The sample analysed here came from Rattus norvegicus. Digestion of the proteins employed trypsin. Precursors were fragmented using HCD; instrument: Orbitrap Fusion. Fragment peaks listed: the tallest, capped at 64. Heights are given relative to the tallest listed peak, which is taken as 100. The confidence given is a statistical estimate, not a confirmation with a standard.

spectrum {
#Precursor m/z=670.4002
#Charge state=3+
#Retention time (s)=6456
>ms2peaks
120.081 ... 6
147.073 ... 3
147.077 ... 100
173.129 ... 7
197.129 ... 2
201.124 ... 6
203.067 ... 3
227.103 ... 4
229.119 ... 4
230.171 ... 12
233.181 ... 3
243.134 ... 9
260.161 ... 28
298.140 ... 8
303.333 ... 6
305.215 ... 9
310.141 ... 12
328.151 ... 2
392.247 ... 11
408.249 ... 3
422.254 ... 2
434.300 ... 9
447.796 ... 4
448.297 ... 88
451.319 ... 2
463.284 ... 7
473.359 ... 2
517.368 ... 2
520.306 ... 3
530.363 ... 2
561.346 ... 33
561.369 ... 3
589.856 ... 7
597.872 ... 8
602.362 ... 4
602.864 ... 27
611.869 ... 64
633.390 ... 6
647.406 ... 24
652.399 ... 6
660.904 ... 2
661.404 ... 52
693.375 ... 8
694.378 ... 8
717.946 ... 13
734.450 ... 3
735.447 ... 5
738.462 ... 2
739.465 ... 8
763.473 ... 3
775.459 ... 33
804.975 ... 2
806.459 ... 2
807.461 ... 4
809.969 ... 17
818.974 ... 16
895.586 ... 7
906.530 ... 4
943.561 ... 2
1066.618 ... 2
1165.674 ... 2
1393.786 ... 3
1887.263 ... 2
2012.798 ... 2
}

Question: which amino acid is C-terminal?
Q (glutamine).

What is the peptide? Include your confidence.
(+304.21)-SAK(+304.21)PETVIDSLLQ, 0.99

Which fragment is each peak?
147.08,y1
173.13,int. TV-CO
201.12,int. TV
203.07,int. DS
227.10,int. PE
229.12,int. ID
243.13,y2-NH3
260.16,y2
305.22,intact tag
310.14,int. PET-H2O
328.15,int. PET
392.25,b1
448.30,b3²⁺
463.28,b2
530.36,int. K(+304.21)P
561.35,b5²⁺
602.86,b6-H2O²⁺
611.87,b6²⁺
652.40,b7-H2O²⁺
661.40,b7²⁺
717.95,b8²⁺
775.46,b9²⁺
809.97,b10-H2O²⁺
818.97,b10²⁺
895.59,b3

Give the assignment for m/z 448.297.
m/z 448.297 corresponds to b3²⁺, i.e. the first 3 residues (SAK), charge 2+.

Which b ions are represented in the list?
b1, b2, b3, b5, b6, b7, b8, b9 and b10.

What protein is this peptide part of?
Kinesin-like protein (rCG_33740, A6HED4), residues 657 to 669.